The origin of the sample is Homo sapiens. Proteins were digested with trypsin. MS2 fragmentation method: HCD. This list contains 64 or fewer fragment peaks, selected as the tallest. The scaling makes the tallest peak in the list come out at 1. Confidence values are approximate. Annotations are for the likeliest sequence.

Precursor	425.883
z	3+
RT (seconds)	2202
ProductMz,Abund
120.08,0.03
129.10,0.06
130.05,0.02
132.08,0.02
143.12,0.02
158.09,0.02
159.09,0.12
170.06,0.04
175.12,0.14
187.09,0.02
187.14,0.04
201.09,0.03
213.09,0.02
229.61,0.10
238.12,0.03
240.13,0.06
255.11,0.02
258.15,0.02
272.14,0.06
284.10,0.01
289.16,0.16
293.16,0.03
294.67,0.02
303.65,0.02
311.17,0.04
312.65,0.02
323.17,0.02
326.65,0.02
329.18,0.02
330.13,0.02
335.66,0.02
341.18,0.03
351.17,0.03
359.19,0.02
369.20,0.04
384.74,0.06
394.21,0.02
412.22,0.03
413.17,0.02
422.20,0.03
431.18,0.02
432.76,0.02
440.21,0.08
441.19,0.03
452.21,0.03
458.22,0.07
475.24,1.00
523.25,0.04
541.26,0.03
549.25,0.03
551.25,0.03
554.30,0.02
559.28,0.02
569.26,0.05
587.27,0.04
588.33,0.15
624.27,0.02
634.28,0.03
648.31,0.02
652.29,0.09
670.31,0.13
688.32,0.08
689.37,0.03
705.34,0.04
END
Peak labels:
| m/z | ion |
|---|---|
| 158.09 | y1-NH3 |
| 159.09 | Imm-W |
| 175.12 | y1 |
| 201.09 | internal-AE |
| 229.61 | y3-NH3++ |
| 238.12 | y3++ |
| 240.13 | b2-H2O |
| 258.15 | b2 |
| 272.14 | y2-NH3 |
| 289.16 | y2 |
| 294.67 | y4++ |
| 311.17 | b3-H2O |
| 329.18 | b3 |
| 330.13 | internal-AEQ[+0.9840] |
| 335.66 | b6-H2O++ |
| 431.18 | internal-AEQ[+0.9840]T |
| 440.21 | b4-H2O |
| 475.24 | y3 |
| 559.28 | a5 |
| 569.26 | b5-H2O |
| 587.27 | b5 |
| 588.33 | y4 |
| 670.31 | b6-H2O |
| 688.32 | b6 |
| 689.37 | y5 |
Proposed peptide: EKAEQ[+0.9840]TIWNR [99%]
Formula: C55H86N16O19
Bond coverage: 7 of 9
From protein: Mitochondrial tRNA methylthiotransferase CDK5RAP1 (CDK5RAP1, Q96SZ6)
Observed mass: 1274.627 Da
Stretches of unproven order: E1-K2, E4-Q5